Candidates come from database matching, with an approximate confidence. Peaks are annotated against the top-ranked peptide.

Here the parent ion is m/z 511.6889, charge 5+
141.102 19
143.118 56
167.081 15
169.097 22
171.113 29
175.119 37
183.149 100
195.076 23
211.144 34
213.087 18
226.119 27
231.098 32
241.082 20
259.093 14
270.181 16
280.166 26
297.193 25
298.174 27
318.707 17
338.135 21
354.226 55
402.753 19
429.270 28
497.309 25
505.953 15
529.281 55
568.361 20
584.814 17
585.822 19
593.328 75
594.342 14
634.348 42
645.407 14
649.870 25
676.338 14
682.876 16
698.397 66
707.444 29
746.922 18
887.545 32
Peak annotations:
mz,ion
231.098,a2
241.082,b2-H2O
259.093,b2
297.193,y3-H2O
298.174,y3-NH3
338.135,b3-H2O
568.361,y5
584.814,y11-NH3++
593.328,y11++
649.870,y12++
698.397,y13++
746.922,y14++
Candidate: EEPLSLKPAPPPISGPGYRPRPAK
Confidence: fairly high, 90%
Next best: nothing close
Modifications: none; Chemical formula: C117H188N32O32; Intensity explained: 31%; Source protein: Fibrinogen beta chain (FGB, F6PH38); Stretches of unproven order: P3-P10, S14-R19, P20-K24

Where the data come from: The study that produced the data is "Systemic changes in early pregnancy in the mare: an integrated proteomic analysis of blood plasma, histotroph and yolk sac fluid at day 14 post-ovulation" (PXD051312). Derived from Equus caballus. The digestion used trypsin. Ion dissociation was performed by HCD.